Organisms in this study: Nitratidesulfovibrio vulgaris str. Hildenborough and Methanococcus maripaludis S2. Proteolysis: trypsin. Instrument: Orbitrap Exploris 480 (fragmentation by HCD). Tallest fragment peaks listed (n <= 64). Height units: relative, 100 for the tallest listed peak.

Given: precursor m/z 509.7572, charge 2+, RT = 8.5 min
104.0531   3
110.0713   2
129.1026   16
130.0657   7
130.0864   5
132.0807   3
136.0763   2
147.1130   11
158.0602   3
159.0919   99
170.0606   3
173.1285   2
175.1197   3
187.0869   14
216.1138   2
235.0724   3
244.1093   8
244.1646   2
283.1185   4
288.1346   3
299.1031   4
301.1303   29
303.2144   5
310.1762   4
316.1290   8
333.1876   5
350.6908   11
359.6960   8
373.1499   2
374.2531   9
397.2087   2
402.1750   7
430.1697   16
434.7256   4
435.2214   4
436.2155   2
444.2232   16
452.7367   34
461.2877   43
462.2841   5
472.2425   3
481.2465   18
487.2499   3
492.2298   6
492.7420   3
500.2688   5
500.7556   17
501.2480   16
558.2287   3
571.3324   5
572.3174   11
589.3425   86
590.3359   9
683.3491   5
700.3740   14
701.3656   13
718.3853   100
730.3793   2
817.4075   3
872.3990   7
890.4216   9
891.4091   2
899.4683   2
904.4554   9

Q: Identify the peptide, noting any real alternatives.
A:
1. GGWEQSARK 0.99

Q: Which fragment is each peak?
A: 129.1026: y1-H2O | 130.0864: y1-NH3 | 147.1130: y1 | 159.0919: immonium W | 216.1138: int. GW-CO | 244.1093: int. GW | 283.1185: b3-H2O | 288.1346: int. WE-CO | 301.1303: b3 | 303.2144: y2 | 316.1290: int. WE | 350.6908: y6-H2O++ | 359.6960: y6++ | 373.1499: int. GWE | 374.2531: y3 | 402.1750: a4 | 430.1697: b4 | 444.2232: y7-NH3++ | 452.7367: y7++ | 461.2877: y4 | 472.2425: y8-H2O++ | 481.2465: y8++ | 500.7556: p-H2O++ | 501.2480: p-NH3++ | 558.2287: b5 | 571.3324: y5-H2O | 572.3174: y5-NH3 | 589.3425: y5 | 700.3740: y6-H2O | 701.3656: y6-NH3 | 718.3853: y6 | 872.3990: b8

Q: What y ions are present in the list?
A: y1, y2, y3, y4, y5, y6, y7 and y8.

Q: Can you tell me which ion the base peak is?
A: The signal at m/z 718.3853 is annotated y6: the last 6 residues (EQSARK), charge 1+.

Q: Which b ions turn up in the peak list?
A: b3, b4, b5 and b8.

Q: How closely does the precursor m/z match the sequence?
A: Using the theoretical m/z of 509.7569, one obtains an error of +0.6 ppm.